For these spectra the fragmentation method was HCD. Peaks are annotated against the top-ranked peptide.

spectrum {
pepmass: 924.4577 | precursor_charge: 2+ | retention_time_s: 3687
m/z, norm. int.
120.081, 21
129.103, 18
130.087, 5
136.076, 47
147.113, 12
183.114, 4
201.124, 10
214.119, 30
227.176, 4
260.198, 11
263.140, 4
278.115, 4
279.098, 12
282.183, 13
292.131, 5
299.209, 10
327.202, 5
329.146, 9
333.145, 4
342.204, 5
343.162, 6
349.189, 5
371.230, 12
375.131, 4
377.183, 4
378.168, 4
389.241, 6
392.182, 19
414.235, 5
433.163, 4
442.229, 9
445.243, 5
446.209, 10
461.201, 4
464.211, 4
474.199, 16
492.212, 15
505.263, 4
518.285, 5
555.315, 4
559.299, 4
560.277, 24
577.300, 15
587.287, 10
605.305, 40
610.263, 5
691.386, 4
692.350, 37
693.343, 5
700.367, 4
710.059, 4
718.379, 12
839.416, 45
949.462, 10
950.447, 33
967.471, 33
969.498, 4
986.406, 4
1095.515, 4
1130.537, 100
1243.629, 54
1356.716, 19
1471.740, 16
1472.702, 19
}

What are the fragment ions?
- y1, 147.113
- y2, 260.198
- y3, 389.241
- y4, 518.285
- y6, 692.350
- y7, 839.416
- y8, 967.471
- y9, 1130.537
- y10, 1243.629
- y11, 1356.716
- y12, 1471.740
- b3, 214.119
- b4, 377.183
- b5, 492.212
- b7, 718.379
- y1-H2O, 129.103
- y1-NH3, 130.087
- y3-H2O, 371.230
- y8-H2O, 949.462
- y8-NH3, 950.447
- b5-H2O, 474.199
- b6-H2O, 587.287
- b7-H2O, 700.367
- a4, 349.189
- int. LL, 227.176
- int. VY, 263.140
- int. YD, 279.098
- int. YQ, 292.131
- int. DLL, 342.204
- int. VYD, 378.168
- int. YDL, 392.182
- Imm-F, 120.081
- Imm-Y, 136.076

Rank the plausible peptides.
GGVYDLLYQFSSEELK, probability 99%

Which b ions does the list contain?
b3, b4, b5 and b7.

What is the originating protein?
Complement component C6 (C6, P13671), residues 372 to 387.